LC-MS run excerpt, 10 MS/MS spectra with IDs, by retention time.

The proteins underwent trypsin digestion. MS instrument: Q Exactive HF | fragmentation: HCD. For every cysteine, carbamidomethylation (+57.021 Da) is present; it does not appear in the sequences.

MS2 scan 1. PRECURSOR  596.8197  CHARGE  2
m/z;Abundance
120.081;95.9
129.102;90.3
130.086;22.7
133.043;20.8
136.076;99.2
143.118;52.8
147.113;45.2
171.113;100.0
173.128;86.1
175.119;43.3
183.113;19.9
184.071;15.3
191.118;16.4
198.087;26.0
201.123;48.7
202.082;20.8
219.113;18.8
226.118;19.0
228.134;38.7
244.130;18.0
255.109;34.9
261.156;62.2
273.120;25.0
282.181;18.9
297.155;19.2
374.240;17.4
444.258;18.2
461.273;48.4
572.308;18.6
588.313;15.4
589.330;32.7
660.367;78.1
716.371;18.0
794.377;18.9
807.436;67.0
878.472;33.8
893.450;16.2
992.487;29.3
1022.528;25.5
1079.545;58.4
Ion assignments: {"F immonium": 120.081, "y1-H2O": 129.102, "y1-NH3": 130.086, "a2": 143.118, "y1": 147.113, "b2": 171.113, "internal-SL-CO": 173.128, "internal-SL-H2O": 183.113, "internal-GGS-H2O": 184.071, "internal-AF-CO": 191.118, "internal-SL": 201.123, "internal-GGS": 202.082, "internal-AF": 219.113, "b3": 228.134, "y2-NH3": 244.130, "y2": 261.156, "internal-GGSA": 273.120, "b4-H2O": 297.155, "y3": 374.240, "y4": 461.273, "y5-NH3": 572.308, "y5": 589.330, "y6": 660.367, "y7": 807.436, "y8": 878.472, "y10": 1022.528, "y11": 1079.545}
Sequences that fit:
1. LGGSAFAQSLNK [0.99]
Measured neutral mass: 1191.625 Da

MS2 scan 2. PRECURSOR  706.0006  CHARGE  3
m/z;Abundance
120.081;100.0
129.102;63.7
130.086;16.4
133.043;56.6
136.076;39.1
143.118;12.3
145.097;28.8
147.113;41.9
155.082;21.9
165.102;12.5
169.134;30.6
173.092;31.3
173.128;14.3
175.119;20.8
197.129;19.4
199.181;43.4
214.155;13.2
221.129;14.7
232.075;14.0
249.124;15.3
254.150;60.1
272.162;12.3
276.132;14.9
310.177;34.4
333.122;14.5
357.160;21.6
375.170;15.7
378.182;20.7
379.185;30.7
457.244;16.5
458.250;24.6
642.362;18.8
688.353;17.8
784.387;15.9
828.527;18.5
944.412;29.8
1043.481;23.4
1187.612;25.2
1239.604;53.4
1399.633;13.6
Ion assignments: {"y1-H2O": 129.102, "y1-NH3": 130.086, "C(cam) immonium": 133.043, "Y immonium": 136.076, "a2": 145.097, "y1": 147.113, "b2-H2O": 155.082, "b2": 173.092, "b3-H2O": 254.150, "b3": 272.162, "internal-ACT": 333.122, "internal-CPV": 357.160, "internal-CTL": 375.170, "y7": 784.387, "y8": 944.412, "y9": 1043.481, "y11": 1239.604, "y12": 1399.633}
Sequences that fit:
1. ATVACTLCPVVCGSSYKDK [0.90]
Measured neutral mass: 2114.980 Da

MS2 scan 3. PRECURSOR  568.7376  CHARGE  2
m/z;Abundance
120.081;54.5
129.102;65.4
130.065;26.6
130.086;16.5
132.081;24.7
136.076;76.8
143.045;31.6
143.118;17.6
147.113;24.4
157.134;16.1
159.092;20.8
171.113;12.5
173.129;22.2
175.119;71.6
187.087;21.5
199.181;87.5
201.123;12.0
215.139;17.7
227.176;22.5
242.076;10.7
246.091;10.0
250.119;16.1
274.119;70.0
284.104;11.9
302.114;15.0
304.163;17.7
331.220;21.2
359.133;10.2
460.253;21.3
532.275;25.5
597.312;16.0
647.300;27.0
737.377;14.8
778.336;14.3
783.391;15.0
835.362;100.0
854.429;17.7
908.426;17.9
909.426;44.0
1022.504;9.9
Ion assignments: {"W immonium": 159.092, "y1": 175.119, "a2": 274.119, "b2-H2O": 284.104, "b2": 302.114, "y2": 304.163, "b3": 359.133, "y4": 532.275, "y5": 647.300, "y6": 778.336, "y7": 835.362}
Sequences that fit:
1. DWGMDVEER [0.99]
Measured neutral mass: 1135.461 Da

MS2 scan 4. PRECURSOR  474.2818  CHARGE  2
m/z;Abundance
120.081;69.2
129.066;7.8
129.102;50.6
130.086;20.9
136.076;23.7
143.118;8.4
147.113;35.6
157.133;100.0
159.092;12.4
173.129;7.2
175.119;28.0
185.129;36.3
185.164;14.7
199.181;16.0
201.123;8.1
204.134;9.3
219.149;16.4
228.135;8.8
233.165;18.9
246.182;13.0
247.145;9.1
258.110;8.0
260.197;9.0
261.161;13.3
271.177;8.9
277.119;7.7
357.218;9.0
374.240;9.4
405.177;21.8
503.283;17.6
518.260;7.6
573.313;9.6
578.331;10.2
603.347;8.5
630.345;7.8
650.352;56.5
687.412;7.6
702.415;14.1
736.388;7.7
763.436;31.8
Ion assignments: {"F immonium": 120.081, "y1-H2O": 129.102, "y1-NH3": 130.086, "y1": 147.113, "a2": 157.133, "b2": 185.129, "internal-QV": 228.135, "internal-IF-CO": 233.165, "y2": 246.182, "internal-EQ": 258.110, "internal-IF": 261.161, "internal-FE": 277.119, "y3-NH3": 357.218, "y3": 374.240, "internal-FEQ": 405.177, "y4": 503.283, "internal-IFEQ": 518.260, "y5": 650.352, "y6": 763.436}
Sequences that fit:
1. ALIFEQVK [0.99]
Measured neutral mass: 946.549 Da

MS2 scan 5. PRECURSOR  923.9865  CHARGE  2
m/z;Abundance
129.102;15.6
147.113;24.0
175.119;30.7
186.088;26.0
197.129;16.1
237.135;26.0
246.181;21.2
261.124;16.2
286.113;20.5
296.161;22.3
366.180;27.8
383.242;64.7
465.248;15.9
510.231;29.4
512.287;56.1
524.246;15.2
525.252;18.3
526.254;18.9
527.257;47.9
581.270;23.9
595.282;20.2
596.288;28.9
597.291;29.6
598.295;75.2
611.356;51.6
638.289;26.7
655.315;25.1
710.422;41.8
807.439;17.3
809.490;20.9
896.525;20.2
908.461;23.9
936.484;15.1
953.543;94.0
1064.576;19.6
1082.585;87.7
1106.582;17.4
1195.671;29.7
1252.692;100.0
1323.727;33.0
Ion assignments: {"y1-H2O": 129.102, "y1": 147.113, "internal-AN": 186.088, "a2": 197.129, "internal-HV": 237.135, "y2": 246.181, "b3": 296.161, "internal-VEH": 366.180, "y3": 383.242, "internal-VVEH": 465.248, "y4": 512.287, "b5": 524.246, "b6": 595.282, "y5": 611.356, "y6": 710.422, "y7": 809.490, "y8": 896.525, "y9": 953.543, "y10-H2O": 1064.576, "y10": 1082.585, "y11": 1195.671, "y12": 1252.692, "y13": 1323.727}
Sequences that fit:
1. [-17.0265]-QIANNAGLEGSVVVEHVK [0.99]
Measured neutral mass: 1845.958 Da

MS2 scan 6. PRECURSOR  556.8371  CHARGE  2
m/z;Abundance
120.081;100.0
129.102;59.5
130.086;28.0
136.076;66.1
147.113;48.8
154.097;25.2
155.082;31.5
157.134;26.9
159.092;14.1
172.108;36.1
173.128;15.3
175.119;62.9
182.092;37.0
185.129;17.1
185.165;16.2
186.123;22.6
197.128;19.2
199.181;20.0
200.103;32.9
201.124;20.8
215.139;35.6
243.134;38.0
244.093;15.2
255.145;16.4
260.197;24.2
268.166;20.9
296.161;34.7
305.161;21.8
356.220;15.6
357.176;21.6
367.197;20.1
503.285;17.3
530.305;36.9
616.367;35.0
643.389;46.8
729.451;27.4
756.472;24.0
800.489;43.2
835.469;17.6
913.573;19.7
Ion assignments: {"y1-H2O": 129.102, "y1-NH3": 130.086, "y1": 147.113, "a2": 172.108, "b2-H2O": 182.092, "b2": 200.103, "y2": 260.197, "b3-NH3": 296.161, "y6-H2O^2": 356.220, "internal-LNE": 357.176, "b4-NH3": 367.197, "y4": 503.285, "y5": 616.367, "y6": 729.451, "y7": 800.489, "b8-H2O": 835.469, "y8": 913.573}
Sequences that fit:
1. QAIALLNEIK [0.99]
Measured neutral mass: 1111.660 Da

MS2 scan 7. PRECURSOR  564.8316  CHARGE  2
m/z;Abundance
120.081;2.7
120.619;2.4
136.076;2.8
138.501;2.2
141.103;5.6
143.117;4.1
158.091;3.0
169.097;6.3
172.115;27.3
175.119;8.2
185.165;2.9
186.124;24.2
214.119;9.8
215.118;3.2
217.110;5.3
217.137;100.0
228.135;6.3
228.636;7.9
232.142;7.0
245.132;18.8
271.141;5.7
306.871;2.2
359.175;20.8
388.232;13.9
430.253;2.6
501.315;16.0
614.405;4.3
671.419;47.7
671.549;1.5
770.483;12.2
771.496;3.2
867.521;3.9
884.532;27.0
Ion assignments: {"y1-NH3": 158.091, "y1": 175.119, "internal-NV-CO": 186.124, "internal-NV": 214.119, "y2-NH3": 215.118, "a2": 217.137, "internal-IN": 228.135, "y2": 232.142, "b2": 245.132, "internal-NVG": 271.141, "b3": 359.175, "y4": 388.232, "y5": 501.315, "y6": 614.405, "y7": 671.419, "y8": 770.483, "y9": 884.532}
Sequences that fit:
1. MINVGIIGVGR [0.99]
Measured neutral mass: 1127.649 Da

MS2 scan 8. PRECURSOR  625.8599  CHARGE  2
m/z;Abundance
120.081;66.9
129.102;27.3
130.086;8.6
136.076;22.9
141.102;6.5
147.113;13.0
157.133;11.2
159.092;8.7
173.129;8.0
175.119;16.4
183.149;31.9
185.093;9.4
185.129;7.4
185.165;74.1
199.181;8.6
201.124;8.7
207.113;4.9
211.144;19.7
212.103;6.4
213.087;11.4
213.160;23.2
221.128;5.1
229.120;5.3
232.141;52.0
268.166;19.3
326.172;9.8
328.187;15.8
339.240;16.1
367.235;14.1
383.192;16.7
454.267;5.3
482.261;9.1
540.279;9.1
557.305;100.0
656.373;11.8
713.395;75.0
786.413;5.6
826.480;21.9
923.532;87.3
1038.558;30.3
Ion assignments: {"y1": 175.119, "internal-PL-CO": 183.149, "internal-DP-CO": 185.093, "a2": 185.165, "internal-ID-CO": 201.124, "internal-PL": 211.144, "internal-DP": 213.087, "b2": 213.160, "internal-ID": 229.120, "y2": 232.141, "internal-PLG": 268.166, "internal-IDP": 326.172, "b3": 328.187, "internal-PLGV": 367.235, "internal-DPLG": 383.192, "y5-NH3": 540.279, "y5": 557.305, "y6": 656.373, "y7": 713.395, "y8": 826.480, "y9": 923.532, "y10": 1038.558}
Sequences that fit:
1. VIDPLGVPLDGR [0.99]
Measured neutral mass: 1249.705 Da

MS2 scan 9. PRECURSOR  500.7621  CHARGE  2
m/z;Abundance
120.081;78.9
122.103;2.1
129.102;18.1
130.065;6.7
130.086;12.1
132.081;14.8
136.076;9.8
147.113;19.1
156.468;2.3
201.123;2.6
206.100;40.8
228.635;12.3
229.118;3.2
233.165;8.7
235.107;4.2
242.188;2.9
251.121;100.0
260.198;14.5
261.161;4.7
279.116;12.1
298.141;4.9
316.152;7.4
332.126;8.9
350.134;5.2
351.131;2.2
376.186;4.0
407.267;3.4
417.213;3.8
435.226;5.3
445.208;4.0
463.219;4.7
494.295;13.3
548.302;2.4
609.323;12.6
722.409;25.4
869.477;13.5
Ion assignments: {"F immonium": 120.081, "y1-H2O": 129.102, "y1-NH3": 130.086, "y1": 147.113, "internal-SI": 201.123, "internal-ID": 229.118, "internal-FI-CO": 233.165, "internal-FS": 235.107, "y2-H2O": 242.188, "a2": 251.121, "y2": 260.198, "internal-FI": 261.161, "b2": 279.116, "internal-DFS-H2O": 332.126, "internal-DFS": 350.134, "internal-FID": 376.186, "internal-IDFS": 463.219, "y4": 494.295, "y5": 609.323, "y6": 722.409, "y7": 869.477}
Sequences that fit:
1. MFIDFSIK [0.98]
Measured neutral mass: 999.510 Da

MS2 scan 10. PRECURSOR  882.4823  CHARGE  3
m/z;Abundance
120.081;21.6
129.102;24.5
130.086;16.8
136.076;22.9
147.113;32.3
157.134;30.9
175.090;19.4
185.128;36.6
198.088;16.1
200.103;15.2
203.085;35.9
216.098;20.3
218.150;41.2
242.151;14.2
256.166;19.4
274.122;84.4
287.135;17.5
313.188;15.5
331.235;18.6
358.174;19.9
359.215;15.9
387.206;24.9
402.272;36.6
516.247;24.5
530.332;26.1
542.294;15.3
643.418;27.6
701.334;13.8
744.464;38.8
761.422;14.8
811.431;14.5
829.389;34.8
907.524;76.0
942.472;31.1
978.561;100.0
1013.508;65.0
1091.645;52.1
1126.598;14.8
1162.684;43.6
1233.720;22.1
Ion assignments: {"y1-H2O": 129.102, "y1-NH3": 130.086, "Y immonium": 136.076, "y1": 147.113, "internal-AL-CO": 157.134, "a2": 175.090, "internal-AL": 185.128, "internal-ASG-H2O": 198.088, "internal-QA": 200.103, "b2": 203.085, "internal-ASG": 216.098, "y2": 218.150, "internal-LQ": 242.151, "internal-AAL": 256.166, "b3": 274.122, "internal-ASGA": 287.135, "internal-LQA": 313.188, "y3": 331.235, "b4": 387.206, "y4": 402.272, "b5": 516.247, "y5": 530.332, "y6": 643.418, "b8": 701.334, "y7": 744.464, "b10": 829.389, "y8": 907.524, "b11": 942.472, "y9": 978.561, "b12": 1013.508, "y10": 1091.645, "b13": 1126.598, "y11": 1162.684, "y12": 1233.720}
Sequences that fit:
1. MAALEGGAGALALASGAAAIAYTLQALAK [0.99]
Measured neutral mass: 2644.425 Da